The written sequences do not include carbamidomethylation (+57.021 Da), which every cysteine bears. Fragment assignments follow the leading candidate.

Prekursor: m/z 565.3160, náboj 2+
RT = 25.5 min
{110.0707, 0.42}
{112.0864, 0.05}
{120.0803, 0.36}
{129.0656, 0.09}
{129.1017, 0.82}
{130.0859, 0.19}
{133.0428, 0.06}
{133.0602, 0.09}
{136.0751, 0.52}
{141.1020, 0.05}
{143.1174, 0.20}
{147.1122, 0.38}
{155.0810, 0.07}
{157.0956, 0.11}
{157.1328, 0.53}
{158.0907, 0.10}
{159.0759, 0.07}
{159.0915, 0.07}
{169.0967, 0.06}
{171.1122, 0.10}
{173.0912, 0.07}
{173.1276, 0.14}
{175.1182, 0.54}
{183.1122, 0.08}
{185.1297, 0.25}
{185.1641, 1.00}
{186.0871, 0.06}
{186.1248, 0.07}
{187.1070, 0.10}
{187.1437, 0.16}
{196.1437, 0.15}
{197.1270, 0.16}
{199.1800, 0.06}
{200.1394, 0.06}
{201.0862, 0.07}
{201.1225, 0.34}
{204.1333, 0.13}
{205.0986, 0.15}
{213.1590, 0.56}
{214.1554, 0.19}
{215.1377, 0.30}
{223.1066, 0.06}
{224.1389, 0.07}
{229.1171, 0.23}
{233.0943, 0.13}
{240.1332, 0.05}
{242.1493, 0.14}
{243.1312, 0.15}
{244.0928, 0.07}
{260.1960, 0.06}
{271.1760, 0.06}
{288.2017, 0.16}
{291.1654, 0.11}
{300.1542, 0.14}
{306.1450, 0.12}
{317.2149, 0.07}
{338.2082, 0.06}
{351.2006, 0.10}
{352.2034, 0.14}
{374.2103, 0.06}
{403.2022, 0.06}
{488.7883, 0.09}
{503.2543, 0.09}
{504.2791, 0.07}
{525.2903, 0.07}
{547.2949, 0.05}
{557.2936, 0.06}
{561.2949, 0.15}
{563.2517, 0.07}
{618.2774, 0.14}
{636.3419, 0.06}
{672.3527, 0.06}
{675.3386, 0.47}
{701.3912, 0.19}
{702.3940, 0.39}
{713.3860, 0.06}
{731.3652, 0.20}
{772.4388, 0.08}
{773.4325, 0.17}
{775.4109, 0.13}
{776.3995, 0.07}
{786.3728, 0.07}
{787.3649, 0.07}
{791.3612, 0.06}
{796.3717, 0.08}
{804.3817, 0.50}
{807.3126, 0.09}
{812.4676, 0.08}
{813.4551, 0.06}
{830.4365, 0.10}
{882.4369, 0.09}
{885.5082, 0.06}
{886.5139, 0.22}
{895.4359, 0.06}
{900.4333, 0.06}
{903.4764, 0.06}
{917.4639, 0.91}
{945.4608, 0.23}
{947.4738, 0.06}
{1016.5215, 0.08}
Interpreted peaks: y1+ 175.1182 | y2+ 288.2017 | y4+ 504.2791 | y5+ 561.2949 | y6+ 675.3386 | y7+ 804.3817 | y8+ 917.4639 | b2+ 213.1590 | b7+ 713.3860 | y1-NH3+ 158.0907 | y2-NH3+ 271.1760 | y7-H2O+ 786.3728 | y8-NH3+ 900.4333 | a2+ 185.1641 | R-NH3 immonium 112.0864
Best hit: LVLENGSELR (99%)
PTMs: none | Elemental formula: C48H84N14O17 | Theoretical neutral mass: 1128.6139 Da | Precursor mass error: +3.1 ppm

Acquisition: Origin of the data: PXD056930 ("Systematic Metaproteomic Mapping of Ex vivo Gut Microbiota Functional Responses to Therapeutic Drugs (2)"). The sample: organism: human gut metagenome; material: feces (ex vivo cultured gut microbiota). Cleavage enzyme: trypsin. Fragmentation by HCD; spectra measured on Orbitrap Exploris 480.